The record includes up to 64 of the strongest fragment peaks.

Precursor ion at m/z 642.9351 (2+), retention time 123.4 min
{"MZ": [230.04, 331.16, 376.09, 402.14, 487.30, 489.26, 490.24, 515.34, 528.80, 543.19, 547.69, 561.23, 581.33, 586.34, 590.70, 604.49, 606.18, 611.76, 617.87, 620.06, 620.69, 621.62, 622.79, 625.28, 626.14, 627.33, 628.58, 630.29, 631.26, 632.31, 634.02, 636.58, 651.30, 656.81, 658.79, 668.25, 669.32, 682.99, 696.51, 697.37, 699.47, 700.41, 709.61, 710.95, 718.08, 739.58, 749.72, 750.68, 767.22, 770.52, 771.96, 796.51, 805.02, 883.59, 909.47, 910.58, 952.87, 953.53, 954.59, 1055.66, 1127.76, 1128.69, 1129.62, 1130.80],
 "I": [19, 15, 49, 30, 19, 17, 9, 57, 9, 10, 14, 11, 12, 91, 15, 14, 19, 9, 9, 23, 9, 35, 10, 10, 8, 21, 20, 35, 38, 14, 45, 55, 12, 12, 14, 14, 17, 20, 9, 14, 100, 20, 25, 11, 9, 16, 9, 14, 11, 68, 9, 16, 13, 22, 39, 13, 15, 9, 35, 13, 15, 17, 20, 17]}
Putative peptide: [TMT6plex]-TALAPLIK[TMT6plex]
Certainty: probable
Other possibilities: [TMT6plex]-TALAPLLK[TMT6plex] (unlikely)
Modified residues: a TMT 6/10/11-plex tag on the N-terminus and a TMT 6/10/11-plex tag on K8
Chemical formula: C55[13C]8H111N11[15N]2O14
Precursor error: -2.0 ppm
Backbone bonds with an ion: 6 of 7
Neutral mass: 1283.856 Da
Fragment matches under the best match: 376.09 y1; 489.26 y2; 699.47 y4; 770.52 y5; 883.59 y6; 954.59 y7; 331.16 b1; 402.14 b2; 515.34 b3; 586.34 b4; 796.51 b6; 909.47 b7; 487.30 a3; 634.02 precursor-H2O 2+; 700.41 y4 13C; 910.58 b7 13C

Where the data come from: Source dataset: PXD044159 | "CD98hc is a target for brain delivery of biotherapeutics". The sample was sourced from Homo sapiens. Proteolytic enzyme: trypsin. Peptides were fragmented with CID and the spectra were recorded on Orbitrap Fusion. The fragment scans are low resolution (about ±0.5 m/z).